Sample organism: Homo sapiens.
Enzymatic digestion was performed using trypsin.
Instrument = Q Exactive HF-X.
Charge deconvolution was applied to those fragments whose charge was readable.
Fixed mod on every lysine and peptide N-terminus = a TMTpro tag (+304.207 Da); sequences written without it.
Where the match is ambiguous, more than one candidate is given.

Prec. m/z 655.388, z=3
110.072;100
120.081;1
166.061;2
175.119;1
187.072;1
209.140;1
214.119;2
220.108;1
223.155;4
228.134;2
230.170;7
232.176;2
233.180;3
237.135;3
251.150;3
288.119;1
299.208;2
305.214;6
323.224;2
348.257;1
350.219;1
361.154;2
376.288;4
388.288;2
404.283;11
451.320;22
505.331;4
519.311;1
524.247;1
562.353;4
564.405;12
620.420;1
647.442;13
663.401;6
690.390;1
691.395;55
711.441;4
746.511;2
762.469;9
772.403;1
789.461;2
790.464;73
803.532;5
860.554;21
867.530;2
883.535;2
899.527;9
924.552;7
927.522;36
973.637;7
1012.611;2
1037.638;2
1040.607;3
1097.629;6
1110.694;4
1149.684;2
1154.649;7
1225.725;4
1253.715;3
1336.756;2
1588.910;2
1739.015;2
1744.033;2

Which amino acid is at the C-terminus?
That is lysine (K).

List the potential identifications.
VTGEVHIGGVM(ox)LK - 0.99

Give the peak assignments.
{"imm. H": 110.072, "b5": 790.464, "b4": 691.395, "b6": 927.522, "y1": 451.320, "y6-CH4SO": 860.554, "y3-CH4SO": 647.442, "y2": 564.405, "b1": 404.283, "a5": 762.469, "a6": 899.527, "y6": 924.552, "b9": 1154.649, "y7-CH4SO": 973.637, "tag ion": 305.214, "a4": 663.401, "b8": 1097.629, "y5-CH4SO": 803.532, "a1": 376.288, "b2": 505.331, "b3": 562.353, "internal HI-CO": 223.155, "a10": 1225.725, "y3": 711.441, "y8-CH4SO": 1110.694, "b7": 1040.607, "internal HI": 251.150, "b10": 1253.715, "internal VH": 237.135, "a7": 1012.611, "y4-CH4SO": 746.511, "y7": 1037.638, "b11-CH4SO": 1336.756, "internal GGVM(ox)": 361.154, "internal IGG": 228.134, "y5": 867.530, "internal GGV": 214.119, "internal VH-CO": 209.140, "internal TGE": 288.119, "internal GE": 187.072, "internal VHI": 350.219}

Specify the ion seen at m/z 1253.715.
Ion b10 is the peak at m/z 1253.715: the first 10 residues (VTGEVHIGGV), charge 1+.

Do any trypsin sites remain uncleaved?
None.

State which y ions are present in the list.
y1, y2, y3, y5, y6 and y7.

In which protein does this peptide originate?
Fermitin family homolog 2 (FERMT2, Q96AC1), residues 35 to 47.